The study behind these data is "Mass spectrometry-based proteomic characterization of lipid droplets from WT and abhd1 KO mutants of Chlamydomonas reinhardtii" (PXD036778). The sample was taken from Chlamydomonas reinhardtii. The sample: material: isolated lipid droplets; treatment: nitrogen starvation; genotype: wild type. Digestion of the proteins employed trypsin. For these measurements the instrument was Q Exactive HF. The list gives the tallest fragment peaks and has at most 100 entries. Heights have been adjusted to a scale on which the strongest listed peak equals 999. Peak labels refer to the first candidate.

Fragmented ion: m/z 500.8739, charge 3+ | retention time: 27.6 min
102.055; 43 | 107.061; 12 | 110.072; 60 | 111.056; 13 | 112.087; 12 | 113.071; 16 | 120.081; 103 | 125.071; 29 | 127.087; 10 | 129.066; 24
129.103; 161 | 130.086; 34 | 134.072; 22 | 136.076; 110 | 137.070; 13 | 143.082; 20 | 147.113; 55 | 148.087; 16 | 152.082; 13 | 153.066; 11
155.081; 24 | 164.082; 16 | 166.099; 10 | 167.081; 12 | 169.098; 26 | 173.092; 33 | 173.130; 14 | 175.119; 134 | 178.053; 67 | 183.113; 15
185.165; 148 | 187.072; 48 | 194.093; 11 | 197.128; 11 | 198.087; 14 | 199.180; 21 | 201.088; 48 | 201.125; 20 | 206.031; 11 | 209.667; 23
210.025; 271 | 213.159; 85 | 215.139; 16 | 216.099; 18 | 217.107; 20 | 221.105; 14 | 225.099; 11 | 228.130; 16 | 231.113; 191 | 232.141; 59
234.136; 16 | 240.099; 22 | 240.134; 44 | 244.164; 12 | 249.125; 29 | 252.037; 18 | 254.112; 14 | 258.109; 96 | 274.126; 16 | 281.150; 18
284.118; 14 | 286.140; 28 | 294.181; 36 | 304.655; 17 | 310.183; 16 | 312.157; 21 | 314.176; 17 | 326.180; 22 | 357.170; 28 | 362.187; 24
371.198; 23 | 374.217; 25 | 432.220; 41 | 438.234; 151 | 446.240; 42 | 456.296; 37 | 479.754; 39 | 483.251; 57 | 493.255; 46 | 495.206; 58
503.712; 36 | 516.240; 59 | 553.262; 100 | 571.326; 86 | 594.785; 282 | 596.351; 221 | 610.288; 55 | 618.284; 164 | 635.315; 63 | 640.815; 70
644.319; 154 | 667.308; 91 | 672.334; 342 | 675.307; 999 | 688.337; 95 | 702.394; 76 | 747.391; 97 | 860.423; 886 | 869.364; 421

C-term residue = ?
Lysine, symbol K.

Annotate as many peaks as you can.
147.113 [y1] | 294.181 [y2] | 438.234 [y4] | 553.262 [y5] | 610.288 [y6] | 667.308 [y7] | 869.364 [y9] | 503.712 [y10++] | 129.103 [y1-H2O] | 130.086 [y1-NH3] | 102.055 [a1] | 249.125 [a2] | 110.072 [imm. H] | 120.081 [imm. F]

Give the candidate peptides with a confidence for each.
EFAM[Oxidation]HSDGGDGSFK
Reliability: confident, 99%
Not ruled out: nothing close
Probable co-eluting peptide: LVVGEAAGKGGEAEGR/3 at m/z 500.60, with 175.119 [y1] | 213.159 [b2] | 232.141 [y2] | 432.220 [y4] | 618.284 [y6] | 675.307 [y7] | 860.423 [y9]